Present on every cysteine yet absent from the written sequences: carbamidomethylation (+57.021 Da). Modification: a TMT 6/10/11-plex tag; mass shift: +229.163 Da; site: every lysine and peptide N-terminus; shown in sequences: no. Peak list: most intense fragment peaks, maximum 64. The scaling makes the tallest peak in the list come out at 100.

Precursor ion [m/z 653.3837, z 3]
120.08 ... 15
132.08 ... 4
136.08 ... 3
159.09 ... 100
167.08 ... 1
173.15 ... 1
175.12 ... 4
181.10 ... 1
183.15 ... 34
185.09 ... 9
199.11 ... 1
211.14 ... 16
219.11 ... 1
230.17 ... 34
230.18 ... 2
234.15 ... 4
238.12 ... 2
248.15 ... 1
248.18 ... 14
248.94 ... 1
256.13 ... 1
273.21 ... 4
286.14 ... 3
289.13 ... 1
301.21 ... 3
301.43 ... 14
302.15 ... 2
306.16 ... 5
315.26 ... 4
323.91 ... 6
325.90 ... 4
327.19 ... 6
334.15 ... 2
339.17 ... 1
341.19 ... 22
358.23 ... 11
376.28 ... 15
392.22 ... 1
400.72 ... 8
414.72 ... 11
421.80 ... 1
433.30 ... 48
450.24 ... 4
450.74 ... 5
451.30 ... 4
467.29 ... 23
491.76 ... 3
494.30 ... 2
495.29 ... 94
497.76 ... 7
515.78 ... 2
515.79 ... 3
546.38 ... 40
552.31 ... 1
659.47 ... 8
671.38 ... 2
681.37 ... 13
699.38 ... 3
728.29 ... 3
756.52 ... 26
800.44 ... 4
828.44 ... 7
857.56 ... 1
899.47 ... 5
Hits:
1. AGHWFATTTPIIGK: confident, 99%
Modifications: only the fixed ones; Molecular formula: C87[13C]8H146N20[15N]2O22; Theoretical neutral mass: 1957.1191 Da; Explained intensity: 81%; Source protein: Teneurin-2 (Tenm2, Q9WTS5); Measured neutral mass: 1957.129 Da; Order taken from the database: none
What each peak is:
  120.08 imm F
  159.09 imm W
  181.10 internal-TP-H2O
  183.15 internal-PI-CO
  199.11 internal-TP
  211.14 internal-PI
  219.11 internal-FA
  230.17 whole tag
  248.15 b3^2+
  273.21 a1
  301.21 b1
  306.16 internal-WF-CO
  334.15 internal-WF
  341.19 b4^2+
  358.23 b2
  376.28 y1
  414.72 b5^2+
  433.30 y2
  450.24 b6^2+
  467.29 a3
  491.76 b7-H2O^2+
  495.29 b3
  546.38 y3
  659.47 y4
  681.37 b4
  756.52 y5
  800.44 a5
  828.44 b5
  857.56 y6
  899.47 b6

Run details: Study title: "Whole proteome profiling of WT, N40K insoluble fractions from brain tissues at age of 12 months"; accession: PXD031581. The sample was taken from Mus musculus. Sample conditions: run type: fraction series; material: hippocampus; time: 12 months of age; extract: RIPA-insoluble fraction (8 M urea, 2% SDS); tmt mix: wild type and N40K transgenic; fraction: 36. Enzymatic digestion was performed using trypsin. The peptide ions were fragmented by HCD; the mass spectrometer was Q Exactive HF.